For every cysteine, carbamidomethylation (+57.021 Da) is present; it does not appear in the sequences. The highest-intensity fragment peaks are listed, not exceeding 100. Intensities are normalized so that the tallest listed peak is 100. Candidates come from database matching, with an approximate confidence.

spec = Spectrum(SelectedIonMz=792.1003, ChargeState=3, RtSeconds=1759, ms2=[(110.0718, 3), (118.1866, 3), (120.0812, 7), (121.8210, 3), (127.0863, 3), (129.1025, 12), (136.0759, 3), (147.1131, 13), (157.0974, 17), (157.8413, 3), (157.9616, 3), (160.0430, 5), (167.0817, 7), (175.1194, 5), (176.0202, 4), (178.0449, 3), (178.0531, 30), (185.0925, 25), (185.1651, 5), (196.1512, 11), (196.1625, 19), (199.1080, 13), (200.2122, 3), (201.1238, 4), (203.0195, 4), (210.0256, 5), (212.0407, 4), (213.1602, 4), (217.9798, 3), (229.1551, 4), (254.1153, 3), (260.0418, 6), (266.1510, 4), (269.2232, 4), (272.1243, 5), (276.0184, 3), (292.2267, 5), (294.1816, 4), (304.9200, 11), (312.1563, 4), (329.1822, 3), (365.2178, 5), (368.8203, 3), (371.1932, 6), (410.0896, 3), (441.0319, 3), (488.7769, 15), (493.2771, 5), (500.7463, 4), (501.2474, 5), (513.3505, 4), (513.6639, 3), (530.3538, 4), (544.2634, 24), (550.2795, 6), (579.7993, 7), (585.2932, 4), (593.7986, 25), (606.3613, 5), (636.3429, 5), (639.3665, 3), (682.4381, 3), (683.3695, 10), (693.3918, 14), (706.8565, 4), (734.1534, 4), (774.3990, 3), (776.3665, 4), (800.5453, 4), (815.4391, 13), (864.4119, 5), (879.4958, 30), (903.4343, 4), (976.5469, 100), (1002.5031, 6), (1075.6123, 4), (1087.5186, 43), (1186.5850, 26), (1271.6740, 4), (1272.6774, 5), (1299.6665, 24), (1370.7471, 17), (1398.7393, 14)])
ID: SPSSFNRPVDVLVPSVSLQAFK
Probability: 99%
Mods: none | Theoretical neutral mass: 2373.2692 Da | Cleavages seen: 14 of 21 | Protein match: Carboxypeptidase A4 (CPA4, Q9UI42) | Residues: 56-77 | Protein's organism: Homo sapiens | Observed mass: 2373.279 Da | Order not shown by the fragments: S1-P2, S4-R7, P8-D10, S15-V16
Ion assignments: immonium F = 120.08 | y1-H2O = 129.10 | y1 = 147.11 | a2 = 157.10 | b2-H2O = 167.08 | b2 = 185.09 | internal VL-CO = 185.17 | internal SL = 201.12 | internal VL = 213.16 | b3-H2O = 254.12 | b3 = 272.12 | y2 = 294.18 | internal PVD = 312.16 | internal SLQ = 329.18 | y3 = 365.22 | internal PSVS = 371.19 | y9 2+ = 488.78 | y4 = 493.28 | b10 2+ = 544.26 | b11 2+ = 593.80 | y5 = 606.36 | y6 = 693.39 | b7 = 776.37 | y8 = 879.50 | y9 = 976.55 | y10 = 1075.61 | b10 = 1087.52 | b11 = 1186.59 | a12 = 1271.67 | a12 13C = 1272.68 | b12 = 1299.67 | a13 = 1370.75 | b13 = 1398.74

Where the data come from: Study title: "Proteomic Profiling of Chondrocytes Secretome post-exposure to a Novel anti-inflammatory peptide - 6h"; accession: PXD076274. Material from Homo sapiens was analysed. Conditions of this sample: strain: SW1353. enzyme=trypsin. MS used: Q Exactive HF.